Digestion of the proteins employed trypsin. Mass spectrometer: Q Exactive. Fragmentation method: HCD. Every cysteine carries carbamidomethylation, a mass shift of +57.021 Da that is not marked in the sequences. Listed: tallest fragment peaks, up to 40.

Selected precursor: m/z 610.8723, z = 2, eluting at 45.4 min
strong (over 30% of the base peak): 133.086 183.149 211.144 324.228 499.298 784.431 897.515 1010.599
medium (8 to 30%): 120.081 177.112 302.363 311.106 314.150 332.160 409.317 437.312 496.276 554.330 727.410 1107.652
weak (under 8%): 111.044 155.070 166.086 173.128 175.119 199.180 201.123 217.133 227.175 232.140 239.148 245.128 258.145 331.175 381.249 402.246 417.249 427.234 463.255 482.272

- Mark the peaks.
  175.119 is y1 +R | 232.140 is y2 +G | 402.246 is y4 +GI | 499.298 is y5 +P | 727.410 is y7 +DI | 784.431 is y8 +G | 897.515 is y9 +L | 1010.599 is y10 +I | 1107.652 is y11 +P | 554.330 is y11++ | 211.144 is b2 +LP | 324.228 is b3 +I | 437.312 is b4 +L | 482.272 is y5-NH3 | 183.149 is a2 | 409.317 is a4 | 199.180 is int IL-CO | 227.175 is int IL | 381.249 is int PILG | 496.276 is int PILGD

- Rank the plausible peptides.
  #1 LPILGDIPGIGR, probability 99%

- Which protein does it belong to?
  Type II protein secretion LspD (JBJ86_02065, A0AAN5SZM8), residues 693 to 704 (shared; other genes: 4).